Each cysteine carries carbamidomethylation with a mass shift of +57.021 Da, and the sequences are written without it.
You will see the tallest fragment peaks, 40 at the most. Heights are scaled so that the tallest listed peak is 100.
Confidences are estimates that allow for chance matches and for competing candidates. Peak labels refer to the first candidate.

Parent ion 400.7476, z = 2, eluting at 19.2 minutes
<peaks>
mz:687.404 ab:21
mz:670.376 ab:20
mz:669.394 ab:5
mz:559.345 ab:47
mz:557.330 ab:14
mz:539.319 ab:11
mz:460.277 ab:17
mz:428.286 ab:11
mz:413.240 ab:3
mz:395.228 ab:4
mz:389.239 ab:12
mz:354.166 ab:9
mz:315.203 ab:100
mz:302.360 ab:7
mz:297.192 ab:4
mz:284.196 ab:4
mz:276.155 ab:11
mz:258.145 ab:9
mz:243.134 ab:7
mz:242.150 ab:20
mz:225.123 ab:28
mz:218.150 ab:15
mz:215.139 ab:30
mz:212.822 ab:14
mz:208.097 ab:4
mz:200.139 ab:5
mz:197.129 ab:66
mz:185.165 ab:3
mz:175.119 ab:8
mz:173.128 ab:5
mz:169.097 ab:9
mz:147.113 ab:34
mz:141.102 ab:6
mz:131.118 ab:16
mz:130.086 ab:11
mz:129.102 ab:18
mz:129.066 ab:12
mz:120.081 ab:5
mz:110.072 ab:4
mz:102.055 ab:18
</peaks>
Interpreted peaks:
147.113,y1+
276.155,y2+
389.239,y3+
460.277,y4+
559.345,y5+
687.404,y6+
242.150,b2+
129.102,y1-H2O+
130.086,y1-NH3+
258.145,y2-H2O+
669.394,y6-H2O+
670.376,y6-NH3+
225.123,b2-NH3+
395.228,b4-NH3+
284.196,int. VAL
413.240,int. VALE
102.055,imm(E)
Shortlist: {"IQVALEK": "almost certain"}
Modifications: none | Elemental formula: C36H65N9O11 | Calculated mass: 799.4804 Da | Error: +0.4 ppm | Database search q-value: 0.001 | Residues the ladder does not order: none

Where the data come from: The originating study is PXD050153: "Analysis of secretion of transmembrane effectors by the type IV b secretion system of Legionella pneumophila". The analysed material came from Legionella pneumophila. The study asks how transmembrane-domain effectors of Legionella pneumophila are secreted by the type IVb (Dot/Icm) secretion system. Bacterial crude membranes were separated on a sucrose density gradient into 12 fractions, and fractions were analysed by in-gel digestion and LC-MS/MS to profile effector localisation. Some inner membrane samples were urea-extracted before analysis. Digestion protease: trypsin. Acquisition details: instrument Q Exactive, fragmentation HCD.